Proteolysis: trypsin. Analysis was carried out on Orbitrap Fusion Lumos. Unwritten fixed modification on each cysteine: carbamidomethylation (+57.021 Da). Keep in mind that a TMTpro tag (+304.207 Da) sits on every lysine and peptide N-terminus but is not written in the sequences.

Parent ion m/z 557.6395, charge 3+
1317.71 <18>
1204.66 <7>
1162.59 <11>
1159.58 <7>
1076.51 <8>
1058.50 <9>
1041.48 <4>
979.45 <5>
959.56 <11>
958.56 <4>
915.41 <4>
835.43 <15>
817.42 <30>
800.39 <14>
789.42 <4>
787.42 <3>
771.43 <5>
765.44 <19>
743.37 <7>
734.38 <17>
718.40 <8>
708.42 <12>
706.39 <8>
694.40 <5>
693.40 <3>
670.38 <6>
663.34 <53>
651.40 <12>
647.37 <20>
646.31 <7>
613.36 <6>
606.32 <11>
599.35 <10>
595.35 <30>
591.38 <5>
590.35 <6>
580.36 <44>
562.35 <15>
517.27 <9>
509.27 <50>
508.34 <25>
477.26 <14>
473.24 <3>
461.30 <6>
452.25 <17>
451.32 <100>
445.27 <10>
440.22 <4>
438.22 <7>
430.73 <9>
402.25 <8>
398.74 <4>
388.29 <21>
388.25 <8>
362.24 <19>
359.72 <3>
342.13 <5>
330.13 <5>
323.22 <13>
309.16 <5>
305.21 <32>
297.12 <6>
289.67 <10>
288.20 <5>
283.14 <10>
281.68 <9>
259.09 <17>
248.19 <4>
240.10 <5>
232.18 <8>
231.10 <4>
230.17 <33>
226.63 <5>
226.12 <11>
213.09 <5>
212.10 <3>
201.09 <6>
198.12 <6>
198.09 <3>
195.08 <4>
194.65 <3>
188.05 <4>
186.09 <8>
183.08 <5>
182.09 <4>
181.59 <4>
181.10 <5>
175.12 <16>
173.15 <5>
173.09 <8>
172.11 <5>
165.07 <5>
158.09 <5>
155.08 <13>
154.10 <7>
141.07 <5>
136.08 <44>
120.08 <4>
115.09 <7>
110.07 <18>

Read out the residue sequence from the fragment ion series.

For the precursor at m/z 557.6395 in charge state 3+, the neutral mass is 1669.897 Da.

Stepping through the y ions from the C-terminus, beginning from water plus a proton (19.018):
y1 451.32: +432.30 = K(+304.21)
y2 580.36: +129.04 = E
y3 651.40: +71.04 = A
y4 708.42: +57.02 = G
y5 765.44: +57.02 = G
From the final y ion to the whole peptide (MH+): 905.46 = an unread stretch

b series from the N-terminal end, starting value H+ (1.007):
b1 452.25: +451.24 = M(+15.99) with the terminal +304.21
b2 509.27: +57.02 = G
b3 606.32: +97.05 = P
b4 663.34: +57.02 = G
b5 734.38: +71.04 = A
b6 835.43: +101.05 = T

Between the cleavages of b 835.43 and y 765.44, by the precursor mass: 71.04 = A

Matched to M(ox)GPGATAGGAEK, 1669.895 Da calc.

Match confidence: very high
Fragment matches: 186.09 AGG internal | 212.10 GPG internal | 226.12 PGA internal | 281.68 y2-H2O^2+ | 283.14 GPGA internal | 305.21 intact tag | 445.27 b2-CH4SO | 451.32 y1 | 452.25 b1 | 509.27 b2 | 562.35 y2-H2O | 580.36 y2 | 599.35 b4-CH4SO | 606.32 b3 | 651.40 y3 | 663.34 b4 | 670.38 b5-CH4SO | 706.39 a5 | 708.42 y4 | 734.38 b5 | 765.44 y5 | 771.43 b6-CH4SO | 817.42 b6-H2O | 835.43 b6